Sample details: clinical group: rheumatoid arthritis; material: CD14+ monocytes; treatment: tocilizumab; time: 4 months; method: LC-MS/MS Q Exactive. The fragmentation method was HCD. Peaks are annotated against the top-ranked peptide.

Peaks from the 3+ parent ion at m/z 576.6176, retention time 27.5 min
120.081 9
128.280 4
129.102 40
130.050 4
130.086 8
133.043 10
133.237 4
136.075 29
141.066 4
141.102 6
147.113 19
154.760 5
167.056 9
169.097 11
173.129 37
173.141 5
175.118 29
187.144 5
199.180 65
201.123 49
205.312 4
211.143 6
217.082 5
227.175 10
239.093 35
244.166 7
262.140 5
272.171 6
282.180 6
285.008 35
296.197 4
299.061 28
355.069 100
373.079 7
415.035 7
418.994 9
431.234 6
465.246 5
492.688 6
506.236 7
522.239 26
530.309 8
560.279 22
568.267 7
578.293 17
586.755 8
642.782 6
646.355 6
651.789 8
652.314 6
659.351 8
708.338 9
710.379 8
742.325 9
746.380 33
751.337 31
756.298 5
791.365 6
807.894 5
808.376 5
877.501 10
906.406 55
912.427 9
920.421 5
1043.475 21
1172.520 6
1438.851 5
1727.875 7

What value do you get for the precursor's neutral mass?
Multiplying (m/z − 1.00728) by 3 gives a neutral mass of 1726.831 Da.

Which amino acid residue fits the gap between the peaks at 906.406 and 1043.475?
Between the peaks lies a gap of 137.069, matching histidine (H), for which the residue mass is 137.059.

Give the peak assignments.
199.18: a2, 906.41: y7, 746.38: y6, 751.34: y12++, 175.12: y1, 522.24: y8++, 560.28: y4, 1043.48: y8, 227.18: b2, 133.04: immonium C(cam), 742.33: y12-H2O++, 586.76: y9++, 659.35: y5, 1172.52: y9, 431.23: y3, 807.89: y13++, 296.20: b3-H2O

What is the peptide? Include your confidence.
ILSIEEHC[Carbamidomethyl]SVEQQR
Assignment confidence: almost certain

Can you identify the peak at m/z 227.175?
The identity of the m/z 227.175 peak is b2: the first 2 residues (IL), charge 1+.

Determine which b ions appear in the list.
b2.